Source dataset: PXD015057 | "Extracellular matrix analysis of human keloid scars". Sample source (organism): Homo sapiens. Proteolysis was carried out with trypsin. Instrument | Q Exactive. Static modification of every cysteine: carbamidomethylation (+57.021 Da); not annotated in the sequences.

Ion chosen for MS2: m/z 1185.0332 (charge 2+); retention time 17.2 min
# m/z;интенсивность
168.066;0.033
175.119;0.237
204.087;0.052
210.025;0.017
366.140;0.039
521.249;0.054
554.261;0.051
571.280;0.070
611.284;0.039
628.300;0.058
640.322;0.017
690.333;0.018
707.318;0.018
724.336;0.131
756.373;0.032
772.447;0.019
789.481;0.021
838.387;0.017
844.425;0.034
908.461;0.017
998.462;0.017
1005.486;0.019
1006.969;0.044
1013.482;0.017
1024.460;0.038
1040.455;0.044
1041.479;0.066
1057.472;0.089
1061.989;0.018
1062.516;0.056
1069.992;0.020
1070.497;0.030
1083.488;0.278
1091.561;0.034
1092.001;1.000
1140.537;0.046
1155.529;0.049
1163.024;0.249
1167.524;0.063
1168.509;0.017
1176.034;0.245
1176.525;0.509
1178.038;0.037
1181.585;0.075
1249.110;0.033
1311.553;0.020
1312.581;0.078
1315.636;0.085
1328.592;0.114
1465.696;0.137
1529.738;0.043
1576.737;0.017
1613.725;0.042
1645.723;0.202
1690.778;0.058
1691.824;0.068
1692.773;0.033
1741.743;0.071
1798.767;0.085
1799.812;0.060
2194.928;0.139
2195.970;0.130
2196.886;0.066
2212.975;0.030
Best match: GEP[+15.9949]GPGGRP[+15.9949]GFP[+15.9949]GTP[+15.9949]GMQGPP[+15.9949]GER
Reliability: very low, 30%
Alternative assignments: another sequence or form (moderate, 70%)
Peak annotations: y1 (175.119) | y5-NH3 (554.261) | y5 (571.280) | y6-NH3 (611.284) | y6 (628.300) | b8-NH3 (707.318) | b8 (724.336) | y7 (756.373) | y20-NH3 2+ (998.462) | y20 2+ (1006.969) | a11 (1013.482) | b11-NH3 (1024.460) | y10-NH3 (1040.455) | b11 (1041.479) | y10 (1057.472) | y22-NH3 2+ (1083.488) | y22 2+ (1092.001) | prec-H2O 2+ (1176.034) | prec-NH3 2+ (1176.525) | y13-NH3 (1311.553) | b14 (1312.581) | y13 (1328.592) | b17 (1613.725) | y16 (1645.723) | b18 (1741.743) | b19 (1798.767) | b23 (2194.928)